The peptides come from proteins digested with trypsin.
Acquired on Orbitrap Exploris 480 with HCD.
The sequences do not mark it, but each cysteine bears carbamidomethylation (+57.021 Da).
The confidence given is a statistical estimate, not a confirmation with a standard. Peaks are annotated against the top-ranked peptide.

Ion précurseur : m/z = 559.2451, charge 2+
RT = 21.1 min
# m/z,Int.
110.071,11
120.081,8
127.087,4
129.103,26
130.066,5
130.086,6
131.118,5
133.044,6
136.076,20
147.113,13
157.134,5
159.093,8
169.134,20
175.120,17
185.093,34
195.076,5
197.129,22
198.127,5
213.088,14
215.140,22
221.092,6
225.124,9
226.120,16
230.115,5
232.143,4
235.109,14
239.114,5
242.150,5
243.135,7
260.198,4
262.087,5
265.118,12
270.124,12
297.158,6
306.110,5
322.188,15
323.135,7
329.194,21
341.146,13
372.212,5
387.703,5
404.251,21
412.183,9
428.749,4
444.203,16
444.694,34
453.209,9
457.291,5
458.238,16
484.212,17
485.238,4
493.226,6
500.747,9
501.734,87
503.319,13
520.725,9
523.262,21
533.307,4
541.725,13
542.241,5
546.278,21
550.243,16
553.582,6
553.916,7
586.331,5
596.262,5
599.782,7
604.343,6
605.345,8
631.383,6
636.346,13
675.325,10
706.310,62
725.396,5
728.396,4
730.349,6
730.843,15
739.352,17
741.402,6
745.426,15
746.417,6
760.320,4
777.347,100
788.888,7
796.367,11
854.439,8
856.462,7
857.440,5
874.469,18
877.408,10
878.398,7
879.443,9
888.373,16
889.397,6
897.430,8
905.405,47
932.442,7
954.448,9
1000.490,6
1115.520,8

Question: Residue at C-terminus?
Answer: That is arginine (R).

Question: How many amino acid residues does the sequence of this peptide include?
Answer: Its length is 9 residues.

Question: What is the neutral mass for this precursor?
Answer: The neutral mass is 1116.476 Da, from (m/z − 1.00728) × 2.

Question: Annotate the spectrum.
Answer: 110.07 immonium H | 120.08 immonium F | 133.04 immonium C(cam) | 175.12 y1 | 185.09 a2 | 195.08 b2-H2O | 213.09 b2 | 226.12 internal PQ | 297.16 internal PQA | 322.19 y2 | 323.14 b3-H2O | 341.15 b3 | 412.18 b4 | 444.20 y7-H2O++ | 444.69 y7-NH3++ | 453.21 y7++ | 501.73 y8++ | 546.28 y4 | 550.24 precursor-H2O++ | 706.31 y5 | 760.32 y6-NH3 | 777.35 y6 | 888.37 y7-NH3 | 905.41 y7

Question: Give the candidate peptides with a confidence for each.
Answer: DPQACSHFR, 0.99